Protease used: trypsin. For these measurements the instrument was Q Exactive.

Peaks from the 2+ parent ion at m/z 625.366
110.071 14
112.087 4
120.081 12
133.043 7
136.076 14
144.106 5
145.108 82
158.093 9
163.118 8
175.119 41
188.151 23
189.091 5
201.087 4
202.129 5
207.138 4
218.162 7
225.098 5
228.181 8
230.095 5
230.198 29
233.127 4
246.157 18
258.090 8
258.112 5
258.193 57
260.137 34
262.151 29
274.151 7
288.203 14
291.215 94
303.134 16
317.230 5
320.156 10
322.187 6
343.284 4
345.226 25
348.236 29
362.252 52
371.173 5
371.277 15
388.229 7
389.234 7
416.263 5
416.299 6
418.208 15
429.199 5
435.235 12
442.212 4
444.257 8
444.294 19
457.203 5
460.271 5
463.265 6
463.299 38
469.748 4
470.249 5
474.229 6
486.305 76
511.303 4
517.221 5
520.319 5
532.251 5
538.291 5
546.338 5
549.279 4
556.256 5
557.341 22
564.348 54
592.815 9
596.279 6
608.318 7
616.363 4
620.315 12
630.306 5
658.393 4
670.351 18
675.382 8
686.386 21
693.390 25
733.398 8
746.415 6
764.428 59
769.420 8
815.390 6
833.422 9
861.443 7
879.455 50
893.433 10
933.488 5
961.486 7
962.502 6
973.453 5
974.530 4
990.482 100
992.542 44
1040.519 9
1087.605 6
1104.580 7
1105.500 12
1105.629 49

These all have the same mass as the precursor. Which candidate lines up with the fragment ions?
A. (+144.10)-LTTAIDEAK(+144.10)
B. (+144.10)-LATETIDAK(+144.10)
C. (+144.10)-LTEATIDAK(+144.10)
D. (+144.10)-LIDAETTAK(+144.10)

(+144.10)-LIDAETTAK(+144.10), labeled D.

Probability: 99%
Identified fragments: 145.11: tag ion | 201.09: AE internal | 230.20: a1 | 258.19: b1 | 291.22: y1 | 343.28: a2 | 345.23: y2-NH3 | 362.25: y2 | 371.28: b2 | 429.20: IDAE internal | 463.30: y3 | 486.31: b3 | 546.34: y4-H2O | 557.34: b4 | 564.35: y4 | 616.36: precursor-H2O^2+ | 658.39: a5 | 675.38: y5-H2O | 686.39: b5 | 693.39: y5 | 746.42: y6-H2O | 764.43: y6 | 769.42: b6-H2O | 861.44: y7-H2O | 879.46: y7 | 974.53: y8-H2O | 992.54: y8